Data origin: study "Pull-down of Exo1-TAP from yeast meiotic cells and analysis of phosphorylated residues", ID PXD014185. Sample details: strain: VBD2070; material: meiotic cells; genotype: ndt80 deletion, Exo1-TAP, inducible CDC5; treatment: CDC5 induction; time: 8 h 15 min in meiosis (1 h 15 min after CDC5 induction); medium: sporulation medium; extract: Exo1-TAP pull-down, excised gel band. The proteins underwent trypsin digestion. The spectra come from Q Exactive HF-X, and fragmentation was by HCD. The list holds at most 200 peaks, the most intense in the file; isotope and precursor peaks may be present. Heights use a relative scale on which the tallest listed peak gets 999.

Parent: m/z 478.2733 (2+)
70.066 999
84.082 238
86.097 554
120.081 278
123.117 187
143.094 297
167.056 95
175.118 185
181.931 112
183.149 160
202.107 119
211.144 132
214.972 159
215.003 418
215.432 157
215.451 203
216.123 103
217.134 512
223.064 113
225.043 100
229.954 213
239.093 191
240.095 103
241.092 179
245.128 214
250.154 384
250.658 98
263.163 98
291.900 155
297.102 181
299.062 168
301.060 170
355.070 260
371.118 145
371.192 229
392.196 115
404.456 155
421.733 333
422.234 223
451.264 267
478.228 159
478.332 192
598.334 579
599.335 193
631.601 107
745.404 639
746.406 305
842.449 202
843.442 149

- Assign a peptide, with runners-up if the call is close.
  LPFFIYR
How sure: 0.95

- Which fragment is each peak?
  70.07 -> Imm-P; 86.10 -> Imm-L/I; 120.08 -> Imm-F; 175.12 -> y1; 183.15 -> a2; 211.14 -> b2; 217.13 -> internal PF-CO; 245.13 -> internal PF; 392.20 -> internal PFF; 421.73 -> y6^2; 422.23 -> y6^2 M+1; 451.26 -> y3; 598.33 -> y4; 599.34 -> y4 M+1; 745.40 -> y5; 746.41 -> y5 M+1; 842.45 -> y6

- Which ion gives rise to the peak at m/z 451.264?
  The identity of the m/z 451.264 peak is y3: the last 3 residues (IYR), charge 1+.

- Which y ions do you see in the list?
  y1, y3, y4, y5 and y6.

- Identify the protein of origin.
  DNA mismatch repair protein MLH1 (MLH1, P38920), residues 666 to 672.